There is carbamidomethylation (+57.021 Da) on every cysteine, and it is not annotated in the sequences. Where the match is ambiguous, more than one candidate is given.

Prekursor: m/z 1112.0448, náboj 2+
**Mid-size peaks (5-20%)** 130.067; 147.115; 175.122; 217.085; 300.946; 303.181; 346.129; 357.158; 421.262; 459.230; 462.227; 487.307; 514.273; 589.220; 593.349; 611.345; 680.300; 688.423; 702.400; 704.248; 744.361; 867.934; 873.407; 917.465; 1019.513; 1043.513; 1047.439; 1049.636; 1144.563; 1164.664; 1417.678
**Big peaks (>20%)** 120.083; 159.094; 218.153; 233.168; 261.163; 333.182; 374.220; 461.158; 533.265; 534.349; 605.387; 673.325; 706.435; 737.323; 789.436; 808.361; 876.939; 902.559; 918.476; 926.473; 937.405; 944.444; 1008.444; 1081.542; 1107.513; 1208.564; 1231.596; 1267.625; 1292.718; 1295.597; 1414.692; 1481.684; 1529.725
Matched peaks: y1 175.122 | y2 303.181 | y3 374.220 | y4 487.307 | y6 702.400 | y7 789.436 | y8 918.476 | y9 1081.542 | y10 1267.625 | y11 1414.692 | y12 1529.725 | b2 261.163 | b5-NH3 514.273 | a2 233.168 | immonium F 120.083 | immonium W 159.094
Match: LFVGNYDFWYESSQLAQR [99%]
Modified residues: none | Chemical formula: C104H143N25O30 | Monoisotopic mass: 2222.0433 Da | Explained intensity: 31% | Bond coverage: 12 of 17 | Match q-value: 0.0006 | Protein match: ABC transporter ATP-binding protein (ykpA, A0A1D2KY73) | Species: Brochothrix thermosphacta | Residues whose order the peaks leave open: L1-F2, V3-Y6, S13-Q14

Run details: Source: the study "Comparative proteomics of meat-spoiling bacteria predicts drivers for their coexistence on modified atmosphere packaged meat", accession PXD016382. Recorded for this sample: material: bacterial cells; medium: meat simulation medium; time: exponential growth phase. The enzyme used for digestion was trypsin. MS/MS on Q Exactive HF-X, fragmentation by HCD.